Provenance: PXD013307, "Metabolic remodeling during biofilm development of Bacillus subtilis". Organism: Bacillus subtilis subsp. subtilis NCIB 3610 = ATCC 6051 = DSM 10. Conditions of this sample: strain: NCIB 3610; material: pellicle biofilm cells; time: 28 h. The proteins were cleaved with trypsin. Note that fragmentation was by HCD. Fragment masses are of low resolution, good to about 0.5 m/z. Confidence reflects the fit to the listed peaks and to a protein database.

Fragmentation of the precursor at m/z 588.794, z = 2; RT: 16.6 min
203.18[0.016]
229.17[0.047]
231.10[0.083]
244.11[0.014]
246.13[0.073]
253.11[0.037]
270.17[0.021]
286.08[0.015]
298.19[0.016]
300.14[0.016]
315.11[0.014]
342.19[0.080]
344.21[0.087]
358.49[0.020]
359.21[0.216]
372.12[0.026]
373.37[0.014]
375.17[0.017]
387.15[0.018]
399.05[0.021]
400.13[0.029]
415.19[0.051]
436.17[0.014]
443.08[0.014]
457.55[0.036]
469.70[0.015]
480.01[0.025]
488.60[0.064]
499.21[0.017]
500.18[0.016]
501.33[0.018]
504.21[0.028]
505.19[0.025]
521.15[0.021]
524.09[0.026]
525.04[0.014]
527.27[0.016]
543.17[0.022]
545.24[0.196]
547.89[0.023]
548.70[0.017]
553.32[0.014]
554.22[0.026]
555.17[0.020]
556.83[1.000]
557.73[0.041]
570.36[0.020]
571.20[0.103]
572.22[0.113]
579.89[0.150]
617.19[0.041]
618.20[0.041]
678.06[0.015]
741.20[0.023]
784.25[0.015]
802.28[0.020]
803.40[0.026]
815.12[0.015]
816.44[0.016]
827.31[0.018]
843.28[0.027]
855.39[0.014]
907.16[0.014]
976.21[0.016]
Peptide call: IRENVENM(+15.99)R - 90%
Modifications: oxidation on M8
Calculated mass: 1175.5717 Da
Matched intensity: 8%
Backbone bonds with an ion: 3 of 8
Measured neutral mass: 1175.573 Da
Annotated peaks:
- 579.89: parent-H2O++
- 253.11: b(2)-NH3
- 741.20: b(6)
- 399.05: b(3)
- 270.17: b(2)